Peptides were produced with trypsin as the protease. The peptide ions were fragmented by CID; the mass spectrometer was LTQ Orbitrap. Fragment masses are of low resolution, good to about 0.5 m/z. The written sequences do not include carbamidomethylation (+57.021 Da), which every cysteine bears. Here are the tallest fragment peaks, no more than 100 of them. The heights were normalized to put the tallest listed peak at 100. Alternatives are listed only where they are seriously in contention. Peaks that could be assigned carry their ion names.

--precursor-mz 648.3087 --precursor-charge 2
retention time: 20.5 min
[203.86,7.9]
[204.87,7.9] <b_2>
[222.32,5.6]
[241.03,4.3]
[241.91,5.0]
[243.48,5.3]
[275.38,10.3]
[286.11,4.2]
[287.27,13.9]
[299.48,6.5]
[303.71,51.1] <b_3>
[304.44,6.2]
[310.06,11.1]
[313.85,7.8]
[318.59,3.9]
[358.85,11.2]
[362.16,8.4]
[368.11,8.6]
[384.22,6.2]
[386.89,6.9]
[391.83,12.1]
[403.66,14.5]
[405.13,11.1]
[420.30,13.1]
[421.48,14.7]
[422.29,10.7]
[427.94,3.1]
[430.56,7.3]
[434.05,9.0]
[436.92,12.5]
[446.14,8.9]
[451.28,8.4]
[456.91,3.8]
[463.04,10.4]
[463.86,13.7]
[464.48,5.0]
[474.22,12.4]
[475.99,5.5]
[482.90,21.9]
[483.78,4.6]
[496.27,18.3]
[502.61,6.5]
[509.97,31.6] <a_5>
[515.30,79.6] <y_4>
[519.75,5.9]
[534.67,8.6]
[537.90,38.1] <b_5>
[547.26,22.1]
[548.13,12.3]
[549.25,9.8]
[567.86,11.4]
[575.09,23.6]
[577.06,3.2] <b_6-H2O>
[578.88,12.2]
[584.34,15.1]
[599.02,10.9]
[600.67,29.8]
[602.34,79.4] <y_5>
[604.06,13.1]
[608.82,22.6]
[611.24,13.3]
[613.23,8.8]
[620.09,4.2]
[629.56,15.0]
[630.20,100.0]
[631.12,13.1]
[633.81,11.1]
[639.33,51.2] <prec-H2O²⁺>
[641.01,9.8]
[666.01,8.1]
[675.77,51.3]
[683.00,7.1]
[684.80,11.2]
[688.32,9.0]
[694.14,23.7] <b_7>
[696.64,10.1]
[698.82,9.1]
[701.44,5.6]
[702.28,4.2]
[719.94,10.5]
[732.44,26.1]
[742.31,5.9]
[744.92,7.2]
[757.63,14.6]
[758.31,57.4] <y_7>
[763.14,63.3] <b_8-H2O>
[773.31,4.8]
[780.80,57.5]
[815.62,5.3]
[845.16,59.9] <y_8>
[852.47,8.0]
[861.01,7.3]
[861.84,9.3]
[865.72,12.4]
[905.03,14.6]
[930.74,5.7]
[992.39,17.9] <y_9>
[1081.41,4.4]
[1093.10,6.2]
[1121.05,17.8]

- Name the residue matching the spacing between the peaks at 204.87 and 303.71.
  Gap 98.84: valine (V), residue mass 99.07.

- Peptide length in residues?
  It contains 12 residues.

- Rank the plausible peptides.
  GM(+15.99)VFSGVSPDQR [99%]

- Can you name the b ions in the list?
  b2, b3, b5 and b7.

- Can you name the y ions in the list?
  y4, y5, y7, y8 and y9.

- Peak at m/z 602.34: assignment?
  You are looking at y_5 at m/z 602.34, which corresponds to the last 5 residues (SPDQR), charge 1+.

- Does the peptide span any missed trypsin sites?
  Zero.